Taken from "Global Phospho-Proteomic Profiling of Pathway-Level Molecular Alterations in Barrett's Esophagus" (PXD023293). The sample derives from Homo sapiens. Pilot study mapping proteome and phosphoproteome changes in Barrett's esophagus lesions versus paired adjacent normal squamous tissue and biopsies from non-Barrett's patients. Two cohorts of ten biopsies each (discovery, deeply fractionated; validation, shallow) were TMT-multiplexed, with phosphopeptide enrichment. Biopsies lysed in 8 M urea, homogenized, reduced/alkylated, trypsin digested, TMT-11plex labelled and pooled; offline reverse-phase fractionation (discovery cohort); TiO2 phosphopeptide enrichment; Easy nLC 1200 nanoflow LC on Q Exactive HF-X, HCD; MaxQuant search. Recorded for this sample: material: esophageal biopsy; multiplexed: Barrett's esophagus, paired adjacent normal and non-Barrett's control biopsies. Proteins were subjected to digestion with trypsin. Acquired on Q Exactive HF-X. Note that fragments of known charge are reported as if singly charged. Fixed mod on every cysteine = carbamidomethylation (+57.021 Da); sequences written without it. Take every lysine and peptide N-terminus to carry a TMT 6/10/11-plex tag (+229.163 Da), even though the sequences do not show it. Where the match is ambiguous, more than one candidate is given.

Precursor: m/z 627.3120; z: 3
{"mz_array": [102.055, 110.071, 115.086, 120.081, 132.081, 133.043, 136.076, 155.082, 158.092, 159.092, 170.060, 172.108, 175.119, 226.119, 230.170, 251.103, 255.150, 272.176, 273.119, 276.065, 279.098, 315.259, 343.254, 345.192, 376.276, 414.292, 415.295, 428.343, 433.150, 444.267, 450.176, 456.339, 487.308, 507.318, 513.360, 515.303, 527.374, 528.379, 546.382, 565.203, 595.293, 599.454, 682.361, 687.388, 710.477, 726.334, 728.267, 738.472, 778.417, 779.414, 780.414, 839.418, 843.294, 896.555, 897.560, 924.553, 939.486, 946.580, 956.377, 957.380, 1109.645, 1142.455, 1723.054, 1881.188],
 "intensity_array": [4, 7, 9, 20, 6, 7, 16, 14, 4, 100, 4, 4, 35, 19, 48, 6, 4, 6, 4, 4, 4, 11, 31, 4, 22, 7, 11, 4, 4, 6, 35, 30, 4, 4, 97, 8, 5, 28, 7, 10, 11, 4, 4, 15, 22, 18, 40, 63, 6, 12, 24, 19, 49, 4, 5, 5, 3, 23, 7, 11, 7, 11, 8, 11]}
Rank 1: LLGPQWLDYDCDR
Match probability: 99%
Elemental formula: C81[13C]4H127N20[15N]O25S
Precursor error: +0.2 ppm
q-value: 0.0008
Protein match: MTOR-associated protein MEAK7 (MEAK7, Q6P9B6)
Observed mass: 1878.914 Da
Identified fragments:
175.12 → y1
450.18 → y3
565.20 → y4
728.27 → y5
843.29 → y6
956.38 → y7
1142.46 → y8
343.25 → b1
456.34 → b2
513.36 → b3
738.47 → b5
924.55 → b6
158.09 → y1-17
273.12 → y2-17
433.15 → y3-17
315.26 → a1
428.34 → a2
710.48 → a5
896.56 → a6
155.08 → internal GP
226.12 → internal PQ
251.10 → internal DY-28
276.07 → internal DC
279.10 → internal DY
133.04 → Imm-C(cam)
136.08 → Imm-Y
159.09 → Imm-W
230.17 → cleaved tag
897.56 → a6 iso1